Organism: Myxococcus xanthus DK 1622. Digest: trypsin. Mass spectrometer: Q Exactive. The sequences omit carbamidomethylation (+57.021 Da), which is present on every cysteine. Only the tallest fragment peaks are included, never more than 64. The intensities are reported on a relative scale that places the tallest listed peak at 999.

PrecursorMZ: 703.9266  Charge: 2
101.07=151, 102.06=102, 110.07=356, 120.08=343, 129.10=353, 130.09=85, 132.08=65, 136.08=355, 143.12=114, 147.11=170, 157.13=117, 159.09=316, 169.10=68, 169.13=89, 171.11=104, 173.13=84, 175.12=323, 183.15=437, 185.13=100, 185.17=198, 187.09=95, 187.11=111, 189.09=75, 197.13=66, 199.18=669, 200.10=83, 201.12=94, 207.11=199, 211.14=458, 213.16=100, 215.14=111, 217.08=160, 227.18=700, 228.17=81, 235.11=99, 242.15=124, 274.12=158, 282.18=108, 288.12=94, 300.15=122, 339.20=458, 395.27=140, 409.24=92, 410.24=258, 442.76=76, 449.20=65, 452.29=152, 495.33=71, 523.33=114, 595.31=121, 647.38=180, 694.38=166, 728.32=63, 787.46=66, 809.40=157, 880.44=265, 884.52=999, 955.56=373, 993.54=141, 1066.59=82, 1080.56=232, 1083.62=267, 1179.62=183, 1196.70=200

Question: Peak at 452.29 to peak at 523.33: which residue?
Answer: The two peaks differ by 71.04; this matches alanine (A), residue mass 71.04.

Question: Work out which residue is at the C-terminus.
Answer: Arginine (R)

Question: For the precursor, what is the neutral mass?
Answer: Mass (neutral) 1405.839 Da, computed as (m/z − 1.00728) × 2.

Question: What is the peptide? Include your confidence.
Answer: IPLQAPGLELLSR
Chance of being right: 90%
Close rivals: none close

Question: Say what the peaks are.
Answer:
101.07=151 immonium Q, 102.06=102 immonium E, 110.07=356 unknown, 120.08=343 unknown, 129.10=353 unknown, 130.09=85 unknown, 132.08=65 unknown, 136.08=355 unknown, 143.12=114 unknown, 147.11=170 unknown, 157.13=117 unknown, 159.09=316 unknown, 169.10=68 unknown, 169.13=89 unknown, 171.11=104 unknown, 173.13=84 unknown, 175.12=323 y1, 183.15=437 a2, 185.13=100 unknown, 185.17=198 unknown, 187.09=95 unknown, 187.11=111 unknown, 189.09=75 unknown, 197.13=66 unknown, 199.18=669 unknown, 200.10=83 unknown, 201.12=94 unknown, 207.11=199 unknown, 211.14=458 b2, 213.16=100 unknown, 215.14=111 unknown, 217.08=160 unknown, 227.18=700 unknown, 228.17=81 unknown, 235.11=99 unknown, 242.15=124 unknown, 274.12=158 unknown, 282.18=108 unknown, 288.12=94 unknown, 300.15=122 unknown, 339.20=458 internal PLQ, 395.27=140 unknown, 409.24=92 unknown, 410.24=258 internal PLQA, 442.76=76 y8²⁺, 449.20=65 unknown, 452.29=152 b4, 495.33=71 a5, 523.33=114 b5, 595.31=121 unknown, 647.38=180 y12²⁺, 694.38=166 unknown, 728.32=63 unknown, 787.46=66 y7, 809.40=157 unknown, 880.44=265 unknown, 884.52=999 y8, 955.56=373 y9, 993.54=141 unknown, 1066.59=82 y10-NH3, 1080.56=232 unknown, 1083.62=267 y10, 1179.62=183 unknown, 1196.70=200 y11
Likely co-fragmented peptide: LLVSIADVGEYVK, 2+, precursor 703.40. Ions: 147.11 = y1, 227.18 = b2, 409.24 = y3, 595.31 = y5, 694.38 = y6, 809.40 = y7, 880.44 = y8, 1080.56 = y10